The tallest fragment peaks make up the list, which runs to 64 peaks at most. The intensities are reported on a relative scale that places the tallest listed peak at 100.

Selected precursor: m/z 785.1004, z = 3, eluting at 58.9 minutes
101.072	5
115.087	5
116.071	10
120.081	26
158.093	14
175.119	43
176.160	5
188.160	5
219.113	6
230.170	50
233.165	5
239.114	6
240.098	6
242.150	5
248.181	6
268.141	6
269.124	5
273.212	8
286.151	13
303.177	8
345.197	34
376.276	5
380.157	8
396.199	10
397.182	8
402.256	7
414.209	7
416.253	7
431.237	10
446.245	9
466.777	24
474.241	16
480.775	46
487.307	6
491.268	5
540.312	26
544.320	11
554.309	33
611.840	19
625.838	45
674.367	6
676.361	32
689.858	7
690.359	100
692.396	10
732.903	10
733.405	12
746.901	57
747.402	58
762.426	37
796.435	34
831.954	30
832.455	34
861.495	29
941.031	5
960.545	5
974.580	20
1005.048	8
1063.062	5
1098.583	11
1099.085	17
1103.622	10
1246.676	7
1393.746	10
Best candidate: [TMT6plex]-DEK[TMT6plex]EFE[Methyl]ELVAFIQQR
P(correct): 90%
Next best: nothing close
PTMs: a TMT 6/10/11-plex tag on the N-terminus, a TMT 6/10/11-plex tag on K3 and methylation on E6
Intensity explained: 74%
Protein match: Titin (Ttn, A2ASS6)
Observed mass: 2352.279 Da
Order not fixed by the main ion series: none
Interpreted peaks:
imm. Q	101.072
imm. F	120.081
y1-NH3	158.093
y1	175.119
internal AF	219.113
whole tag	230.170
internal IQ	242.150
y2-NH3	286.151
y2	303.177
b1	345.197
y3-NH3	414.209
b3++	416.253
y3	431.237
a2	446.245
b2	474.241
b4++	480.775
internal EK[TMT6plex]	487.307
y4	544.320
b5++	554.309
b6++	625.838
y5-NH3	674.367
b7++	690.359
b8++	746.901
b8++ M+1	747.402
y6	762.426
b9++	796.435
b10++	831.954
b10++ M+1	832.455
y7	861.495
b4	960.545
y8	974.580
y14++	1005.048
y9	1103.622
y10	1246.676
y11	1393.746

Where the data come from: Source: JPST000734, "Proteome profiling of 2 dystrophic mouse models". The sample under study is from Mus musculus. Experimental condition: strain: C57BL/6 background; material: tibialis anterior muscle; health: mixed: healthy and Duchenne muscular dystrophy models; time: 16 weeks of age; multiplexed genotypes: wild type, mdx, mdx52 (3 mice each); fraction: IEF fraction 40. Cleaved with trypsin. Run on Q Exactive, fragmented with HCD.